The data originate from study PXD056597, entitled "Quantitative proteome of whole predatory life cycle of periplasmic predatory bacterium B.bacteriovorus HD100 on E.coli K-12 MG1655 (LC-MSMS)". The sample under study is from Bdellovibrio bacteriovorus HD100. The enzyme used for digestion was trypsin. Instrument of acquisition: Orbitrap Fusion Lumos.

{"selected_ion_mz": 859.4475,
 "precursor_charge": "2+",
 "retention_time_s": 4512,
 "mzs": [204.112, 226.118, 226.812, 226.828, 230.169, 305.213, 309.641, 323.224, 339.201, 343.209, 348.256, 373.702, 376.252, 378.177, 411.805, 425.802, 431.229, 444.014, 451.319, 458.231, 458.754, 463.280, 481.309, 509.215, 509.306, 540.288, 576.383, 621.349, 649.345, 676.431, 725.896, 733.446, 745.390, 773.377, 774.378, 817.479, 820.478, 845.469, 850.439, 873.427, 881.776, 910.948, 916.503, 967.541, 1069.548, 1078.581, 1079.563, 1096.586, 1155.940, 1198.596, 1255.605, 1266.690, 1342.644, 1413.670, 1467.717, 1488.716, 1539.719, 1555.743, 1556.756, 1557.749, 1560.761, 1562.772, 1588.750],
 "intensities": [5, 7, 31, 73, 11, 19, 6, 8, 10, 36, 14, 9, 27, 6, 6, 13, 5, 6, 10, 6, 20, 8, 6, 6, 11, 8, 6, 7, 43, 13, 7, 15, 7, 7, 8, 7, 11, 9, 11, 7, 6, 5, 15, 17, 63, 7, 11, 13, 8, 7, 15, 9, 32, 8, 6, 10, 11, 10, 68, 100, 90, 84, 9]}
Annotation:
y7	873.427
y9 +PV	1069.548
y10 +E	1198.596
y11 +G	1255.605
y12 +S	1342.644
b1 +(+304.21)-A	376.252
b2 +S	463.280
b4 +GE	649.345
b6 +PV	845.469
b7 +A	916.503
b8 +Y	1079.563
y3-NH3	378.177
y4-NH3	509.215
a1	348.256
a4	621.349
precursor-H2O^2	850.439
internal PVAY	431.229
whole tag	305.213
Candidate peptides: {"(+304.21)-ASGEPVAYIMGYR": "99%"}
Modifications: a TMTpro tag on the N-terminus
Error: -1.5 ppm
Share of listed intensity explained: 27%
Bonds covered: 7 of 12
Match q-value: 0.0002
Protein match: Release factor glutamine methyltransferase (hemK, Q6MRK8)
Location: 65-77
Protein's organism: Bdellovibrio bacteriovorus